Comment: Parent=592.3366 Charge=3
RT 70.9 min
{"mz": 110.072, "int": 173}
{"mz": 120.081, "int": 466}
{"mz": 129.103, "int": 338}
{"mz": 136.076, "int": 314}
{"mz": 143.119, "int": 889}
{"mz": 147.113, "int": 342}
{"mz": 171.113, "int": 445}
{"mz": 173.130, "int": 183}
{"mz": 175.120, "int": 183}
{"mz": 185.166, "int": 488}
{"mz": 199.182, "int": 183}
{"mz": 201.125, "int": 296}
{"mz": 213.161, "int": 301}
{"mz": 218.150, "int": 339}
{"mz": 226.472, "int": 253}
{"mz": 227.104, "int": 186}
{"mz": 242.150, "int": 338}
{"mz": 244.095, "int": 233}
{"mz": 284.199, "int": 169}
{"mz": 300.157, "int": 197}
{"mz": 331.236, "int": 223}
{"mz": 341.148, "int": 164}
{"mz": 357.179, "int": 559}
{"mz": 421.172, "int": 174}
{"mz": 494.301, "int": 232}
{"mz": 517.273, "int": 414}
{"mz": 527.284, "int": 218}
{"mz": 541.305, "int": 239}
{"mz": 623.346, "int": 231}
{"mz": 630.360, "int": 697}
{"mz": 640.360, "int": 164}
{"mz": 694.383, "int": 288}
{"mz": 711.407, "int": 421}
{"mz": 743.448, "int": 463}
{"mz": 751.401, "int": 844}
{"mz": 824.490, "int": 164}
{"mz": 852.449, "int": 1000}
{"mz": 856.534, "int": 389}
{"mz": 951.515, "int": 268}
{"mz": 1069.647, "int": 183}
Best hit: AVLQDIAIVTGAEYLAK [0.99]
Modified residues: none | Chemical formula: C81H135N19O25 | Calculated monoisotopic mass: 1773.9877 Da | Share of listed intensity explained: 69% | Bonds covered: 14 of 16 | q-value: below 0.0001 | Precursor neutral mass: 1773.988 Da | Stretches of unproven order: A1-V2, Q4-D5
Fragment assignments:
{"mz": 110.072, "int": 173} = ?
{"mz": 120.081, "int": 466} = ?
{"mz": 129.103, "int": 338} = y1-H2O
{"mz": 136.076, "int": 314} = Y immonium
{"mz": 143.119, "int": 889} = a2
{"mz": 147.113, "int": 342} = y1
{"mz": 171.113, "int": 445} = b2
{"mz": 173.130, "int": 183} = ?
{"mz": 175.120, "int": 183} = ?
{"mz": 185.166, "int": 488} = int(VL-CO)
{"mz": 199.182, "int": 183} = ?
{"mz": 201.125, "int": 296} = y2-NH3
{"mz": 213.161, "int": 301} = int(VL)
{"mz": 218.150, "int": 339} = y2
{"mz": 226.472, "int": 253} = ?
{"mz": 227.104, "int": 186} = ?
{"mz": 242.150, "int": 338} = int(LQ)
{"mz": 244.095, "int": 233} = int(QD)
{"mz": 284.199, "int": 169} = b3
{"mz": 300.157, "int": 197} = int(DIA)
{"mz": 331.236, "int": 223} = y3
{"mz": 341.148, "int": 164} = ?
{"mz": 357.179, "int": 559} = int(LQD)
{"mz": 421.172, "int": 174} = int(GAEY)
{"mz": 494.301, "int": 232} = y4
{"mz": 517.273, "int": 414} = ?
{"mz": 527.284, "int": 218} = b5
{"mz": 541.305, "int": 239} = ?
{"mz": 623.346, "int": 231} = y5
{"mz": 630.360, "int": 697} = ?
{"mz": 640.360, "int": 164} = b6
{"mz": 694.383, "int": 288} = y6
{"mz": 711.407, "int": 421} = b7
{"mz": 743.448, "int": 463} = ?
{"mz": 751.401, "int": 844} = y7
{"mz": 824.490, "int": 164} = b8
{"mz": 852.449, "int": 1000} = y8
{"mz": 856.534, "int": 389} = ?
{"mz": 951.515, "int": 268} = y9
{"mz": 1069.647, "int": 183} = ?

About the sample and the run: Digestion protease: trypsin. Fragmentation mode: HCD.